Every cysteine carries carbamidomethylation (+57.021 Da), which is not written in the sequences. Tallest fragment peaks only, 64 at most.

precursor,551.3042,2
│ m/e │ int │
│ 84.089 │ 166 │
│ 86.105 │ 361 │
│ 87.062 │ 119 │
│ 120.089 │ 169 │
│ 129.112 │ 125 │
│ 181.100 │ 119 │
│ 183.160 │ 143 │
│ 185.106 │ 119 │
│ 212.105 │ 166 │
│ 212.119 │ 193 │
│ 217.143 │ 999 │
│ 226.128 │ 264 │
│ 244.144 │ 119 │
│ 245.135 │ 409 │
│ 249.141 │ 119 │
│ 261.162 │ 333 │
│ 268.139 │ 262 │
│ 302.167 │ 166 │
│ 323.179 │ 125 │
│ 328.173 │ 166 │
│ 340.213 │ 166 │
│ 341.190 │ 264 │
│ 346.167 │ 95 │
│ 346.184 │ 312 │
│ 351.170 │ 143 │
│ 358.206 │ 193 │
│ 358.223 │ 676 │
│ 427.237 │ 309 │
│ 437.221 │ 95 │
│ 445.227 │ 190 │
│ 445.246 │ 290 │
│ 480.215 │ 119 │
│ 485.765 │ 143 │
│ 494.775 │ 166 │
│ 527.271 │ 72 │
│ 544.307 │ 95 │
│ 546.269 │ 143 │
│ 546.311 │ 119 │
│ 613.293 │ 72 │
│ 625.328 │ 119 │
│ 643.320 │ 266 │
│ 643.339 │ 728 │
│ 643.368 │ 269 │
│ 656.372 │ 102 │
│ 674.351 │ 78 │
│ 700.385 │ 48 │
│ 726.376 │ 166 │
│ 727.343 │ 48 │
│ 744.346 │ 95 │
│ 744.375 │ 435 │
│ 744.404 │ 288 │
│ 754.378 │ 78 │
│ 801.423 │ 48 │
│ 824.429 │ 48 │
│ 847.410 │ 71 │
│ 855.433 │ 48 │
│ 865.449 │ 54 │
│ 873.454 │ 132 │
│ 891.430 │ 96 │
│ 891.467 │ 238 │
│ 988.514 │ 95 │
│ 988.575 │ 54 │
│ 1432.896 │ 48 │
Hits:
* IPFTPTSPNK (99%)
Modifications: none | Precursor error: +6.6 ppm | Bond coverage: 6 of 9 | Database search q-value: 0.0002 | Measured neutral mass: 1100.594 Da | Order not fixed by the main ion series: P5-T6, P8-K10
Peak labels:
- 358.206: b3
- 427.237: y4-H2O
- 437.221: y8-H2O 2+
- 445.246: y4
- 625.328: y6-H2O
- 643.339: y6
- 726.376: b7-H2O
- 744.375: y7
- 744.404: b7
- 873.454: y8-H2O
- 891.467: y8
- 988.514: y9

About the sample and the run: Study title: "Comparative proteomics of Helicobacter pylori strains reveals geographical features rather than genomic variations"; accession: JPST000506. Sample details: organism: Helicobacter pylori. Proteins were digested with trypsin.